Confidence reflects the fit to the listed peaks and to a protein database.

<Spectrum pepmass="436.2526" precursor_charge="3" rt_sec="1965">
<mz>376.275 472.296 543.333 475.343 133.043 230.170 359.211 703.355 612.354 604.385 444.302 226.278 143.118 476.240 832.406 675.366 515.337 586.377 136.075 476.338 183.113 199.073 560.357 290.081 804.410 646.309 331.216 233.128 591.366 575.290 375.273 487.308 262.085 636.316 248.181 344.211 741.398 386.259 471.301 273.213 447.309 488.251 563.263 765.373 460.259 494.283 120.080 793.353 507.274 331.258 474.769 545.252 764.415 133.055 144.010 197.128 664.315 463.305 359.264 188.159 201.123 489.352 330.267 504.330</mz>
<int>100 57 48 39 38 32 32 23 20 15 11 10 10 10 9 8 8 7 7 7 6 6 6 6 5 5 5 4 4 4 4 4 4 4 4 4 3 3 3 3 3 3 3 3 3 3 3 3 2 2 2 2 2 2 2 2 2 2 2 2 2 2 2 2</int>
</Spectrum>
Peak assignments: y1+ (376.275) | y2+ (475.343) | y3+ (604.385) | y4+ (764.415) | y6++ (474.769) | b1+ (359.211) | b2+ (472.296) | b3+ (543.333) | b5+ (832.406) | y3-H2O+ (586.377) | a1+ (331.216) | a2+ (444.302) | a3+ (515.337) | a5+ (804.410) | int C(cam)E-CO (262.085) | int C(cam)E (290.081) | imm(C(cam)) (133.043) | intact tag (230.170)
Peptide candidates:
1) (tmt)-ELAC(cam)EVK(tmt) 0.99
Mods: a TMT 6/10/11-plex tag on the N-terminus, carbamidomethylation on C4 and a TMT 6/10/11-plex tag on K7
Monoisotopic mass: 1305.7368 Da
Precursor mass error: -0.6 ppm
Matched intensity: 66%
Bond coverage: 6 of 6
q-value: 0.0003
From protein: Myosin-10 (MYH10, P35580)
Position in protein: 1235-1241
Residues the ladder does not order: none

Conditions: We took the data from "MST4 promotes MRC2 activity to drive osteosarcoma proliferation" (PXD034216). Source species: Homo sapiens. Sample details: strain: SaOS-2; material: osteosarcoma cells; tmt mix: MST4 overexpression and empty vector control, three replicates each. Digestion: trypsin. These are HCD spectra acquired on Orbitrap Fusion.